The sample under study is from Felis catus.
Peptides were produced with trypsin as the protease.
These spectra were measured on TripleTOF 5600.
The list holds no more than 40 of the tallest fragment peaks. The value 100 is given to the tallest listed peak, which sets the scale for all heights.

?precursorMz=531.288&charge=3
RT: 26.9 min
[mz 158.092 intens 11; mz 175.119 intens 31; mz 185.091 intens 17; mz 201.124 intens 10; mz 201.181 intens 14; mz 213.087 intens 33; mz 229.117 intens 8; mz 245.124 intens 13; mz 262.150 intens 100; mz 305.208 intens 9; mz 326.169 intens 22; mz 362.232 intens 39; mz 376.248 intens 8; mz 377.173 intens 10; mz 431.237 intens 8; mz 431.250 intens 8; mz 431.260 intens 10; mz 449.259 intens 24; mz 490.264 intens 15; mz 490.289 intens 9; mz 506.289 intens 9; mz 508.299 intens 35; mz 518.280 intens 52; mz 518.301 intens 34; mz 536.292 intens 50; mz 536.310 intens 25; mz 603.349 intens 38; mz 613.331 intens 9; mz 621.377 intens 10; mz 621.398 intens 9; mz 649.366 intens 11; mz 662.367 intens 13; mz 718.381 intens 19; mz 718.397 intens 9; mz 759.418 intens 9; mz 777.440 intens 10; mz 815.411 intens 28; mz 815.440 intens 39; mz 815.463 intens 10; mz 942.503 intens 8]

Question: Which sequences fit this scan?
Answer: [iTRAQ8plex]-GSSLQPDLIDSR [secure, 99%]

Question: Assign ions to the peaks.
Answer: 175.119: y1, 262.150: y2, 377.173: y3, 490.264: y4, 603.349: y5, 718.381: y6, 815.440: y7, 362.232: b1, 449.259: b2, 536.292: b3, 777.440: b5, 158.092: y1-NH3, 245.124: y2-NH3, 431.260: b2-H2O, 518.280: b3-H2O, 759.418: b5-H2O, 508.299: a3, 185.091: internal PD-CO, 201.124: internal SL, 213.087: internal PD, 229.117: internal DL, 326.169: internal PDL

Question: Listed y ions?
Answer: y1, y2, y3, y4, y5, y6 and y7.

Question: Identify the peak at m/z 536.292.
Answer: The signal at m/z 536.292 corresponds to b3, namely the first 3 residues (GSS), charge 1+.